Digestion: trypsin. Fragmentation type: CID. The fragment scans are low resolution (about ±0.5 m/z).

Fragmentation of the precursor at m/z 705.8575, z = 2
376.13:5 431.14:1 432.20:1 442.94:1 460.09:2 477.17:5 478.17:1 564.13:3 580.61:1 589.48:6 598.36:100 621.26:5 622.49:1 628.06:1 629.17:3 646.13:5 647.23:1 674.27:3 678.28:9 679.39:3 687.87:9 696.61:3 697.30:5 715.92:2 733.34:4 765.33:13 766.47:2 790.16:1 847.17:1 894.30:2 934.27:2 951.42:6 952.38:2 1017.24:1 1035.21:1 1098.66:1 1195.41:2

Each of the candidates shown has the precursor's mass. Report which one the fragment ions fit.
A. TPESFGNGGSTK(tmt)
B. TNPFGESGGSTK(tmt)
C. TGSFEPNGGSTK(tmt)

B

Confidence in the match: 99%
Fragment ions: 376.13 is y_1; 477.17 is y_2; 564.13 is y_3; 621.26 is y_4; 678.28 is y_5; 765.33 is y_6; 951.42 is y_8; 1195.41 is y_10; 598.36 is y_10++; 646.13 is b_6; 733.34 is b_7; 629.17 is b_6-NH3; 478.17 is y_2 isotope; 647.23 is b_6 isotope; 679.39 is y_5 isotope; 766.47 is y_6 isotope; 952.38 is y_8 isotope